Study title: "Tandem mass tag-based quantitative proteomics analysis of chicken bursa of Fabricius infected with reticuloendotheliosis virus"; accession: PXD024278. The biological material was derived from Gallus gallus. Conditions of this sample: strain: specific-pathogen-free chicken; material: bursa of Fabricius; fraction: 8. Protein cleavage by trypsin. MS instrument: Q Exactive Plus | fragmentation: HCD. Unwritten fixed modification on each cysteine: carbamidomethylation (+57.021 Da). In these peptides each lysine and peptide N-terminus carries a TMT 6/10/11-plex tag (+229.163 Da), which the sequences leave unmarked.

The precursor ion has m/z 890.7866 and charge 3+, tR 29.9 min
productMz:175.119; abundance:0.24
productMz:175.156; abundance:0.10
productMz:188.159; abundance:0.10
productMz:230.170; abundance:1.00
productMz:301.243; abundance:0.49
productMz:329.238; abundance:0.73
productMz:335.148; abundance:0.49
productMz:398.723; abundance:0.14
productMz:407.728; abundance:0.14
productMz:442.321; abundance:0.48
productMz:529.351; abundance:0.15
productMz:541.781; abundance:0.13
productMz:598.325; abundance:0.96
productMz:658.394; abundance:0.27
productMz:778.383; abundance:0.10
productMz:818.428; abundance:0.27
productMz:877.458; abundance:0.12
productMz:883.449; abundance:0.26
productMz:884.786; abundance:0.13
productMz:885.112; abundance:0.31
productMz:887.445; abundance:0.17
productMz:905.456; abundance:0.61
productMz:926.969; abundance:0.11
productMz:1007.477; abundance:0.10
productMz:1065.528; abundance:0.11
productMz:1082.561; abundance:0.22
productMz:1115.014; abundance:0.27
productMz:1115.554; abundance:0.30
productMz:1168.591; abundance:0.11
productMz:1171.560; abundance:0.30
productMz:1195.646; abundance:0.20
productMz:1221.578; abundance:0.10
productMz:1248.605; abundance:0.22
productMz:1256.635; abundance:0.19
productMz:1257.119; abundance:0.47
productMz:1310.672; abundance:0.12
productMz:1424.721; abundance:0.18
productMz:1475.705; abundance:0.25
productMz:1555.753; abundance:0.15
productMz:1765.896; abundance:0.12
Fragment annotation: {"y1 +R": 175.119, "y2 +C": 335.148, "y6": 1082.561, "y6^2": 541.781, "y7 +I": 1195.646, "y7^2": 598.325, "y8 +D": 1310.672, "y9 +N": 1424.721, "y10 +M": 1555.753, "y10^2": 778.383, "y12 +PL": 1765.896, "y12^2": 883.449, "y13^2 +S": 926.969, "y16^2 +SEC": 1115.014, "y17^2 +L": 1171.560, "b1 +V": 329.238, "b2 +L": 442.321, "b3 +S": 529.351, "b4 +E": 658.394, "b5 +C": 818.428, "b6 +S": 905.456, "b11": 1475.705, "b16^2": 1168.591, "b17^2 +C": 1248.605, "y6-NH3": 1065.528, "b6-H2O": 887.445, "a1": 301.243, "a6": 877.458, "parent-H2O^3": 884.786, "parent-NH3^3": 885.112, "tag ion": 230.170}
Best candidate: VLSECSPLMNDIFNKECR 99%
Elemental formula: C108[13C]8H190N28[15N]2O35S3; Mass error: -0.1 ppm; Share of listed intensity explained: 85%; Cleavages seen: 13 of 17; Protein: Coatomer subunit beta (COPB1, Q5ZIA5); Observed mass: 2669.338 Da